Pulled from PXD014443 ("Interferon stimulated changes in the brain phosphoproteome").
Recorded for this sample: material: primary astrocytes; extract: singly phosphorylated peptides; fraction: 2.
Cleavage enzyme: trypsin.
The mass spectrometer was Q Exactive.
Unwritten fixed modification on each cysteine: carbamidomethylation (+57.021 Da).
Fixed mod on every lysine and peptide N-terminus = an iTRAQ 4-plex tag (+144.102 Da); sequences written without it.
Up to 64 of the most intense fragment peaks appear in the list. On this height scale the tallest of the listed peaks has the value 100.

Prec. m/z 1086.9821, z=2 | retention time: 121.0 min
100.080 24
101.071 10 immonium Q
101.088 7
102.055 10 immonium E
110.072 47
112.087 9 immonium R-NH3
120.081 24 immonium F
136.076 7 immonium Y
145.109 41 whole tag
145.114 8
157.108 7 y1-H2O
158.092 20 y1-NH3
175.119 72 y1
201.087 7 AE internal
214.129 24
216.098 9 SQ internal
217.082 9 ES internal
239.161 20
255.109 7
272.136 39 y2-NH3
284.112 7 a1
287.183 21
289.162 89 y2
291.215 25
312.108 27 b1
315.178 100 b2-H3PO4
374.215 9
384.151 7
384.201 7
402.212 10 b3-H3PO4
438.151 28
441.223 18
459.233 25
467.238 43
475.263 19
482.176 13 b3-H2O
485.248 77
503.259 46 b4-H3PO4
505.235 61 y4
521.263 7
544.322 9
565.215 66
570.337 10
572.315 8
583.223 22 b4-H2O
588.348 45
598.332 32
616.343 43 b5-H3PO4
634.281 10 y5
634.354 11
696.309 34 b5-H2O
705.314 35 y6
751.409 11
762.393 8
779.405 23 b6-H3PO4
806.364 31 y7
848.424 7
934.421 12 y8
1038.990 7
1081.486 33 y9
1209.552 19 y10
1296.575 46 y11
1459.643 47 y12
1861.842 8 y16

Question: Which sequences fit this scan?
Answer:
1. S(ph)TSTLYSQFQTAESENR - 98%